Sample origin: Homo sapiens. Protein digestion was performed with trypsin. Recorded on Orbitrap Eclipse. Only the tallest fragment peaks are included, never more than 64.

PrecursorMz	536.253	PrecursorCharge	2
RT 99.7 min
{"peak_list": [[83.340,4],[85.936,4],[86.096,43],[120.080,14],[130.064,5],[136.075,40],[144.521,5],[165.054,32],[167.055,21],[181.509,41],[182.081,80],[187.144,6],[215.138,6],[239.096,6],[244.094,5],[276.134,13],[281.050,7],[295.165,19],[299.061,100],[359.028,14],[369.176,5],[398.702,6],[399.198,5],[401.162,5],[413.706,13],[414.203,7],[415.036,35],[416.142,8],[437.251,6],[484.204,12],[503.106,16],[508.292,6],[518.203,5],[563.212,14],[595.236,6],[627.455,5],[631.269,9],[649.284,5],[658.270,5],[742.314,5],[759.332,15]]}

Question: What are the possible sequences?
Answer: FQDGDLTLY
P(correct): 0.99
Alternatives: none in contention

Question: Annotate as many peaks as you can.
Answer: 86.096 (imm L/I), 120.080 (imm F), 136.075 (imm Y), 182.081 (y1), 276.134 (b2), 295.165 (y2), 416.142 (internal-QDGD), 563.212 (b5), 759.332 (b7-H2O)

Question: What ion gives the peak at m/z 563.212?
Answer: The signal at m/z 563.212 is annotated b5: the first 5 residues (FQDGD), charge 1+.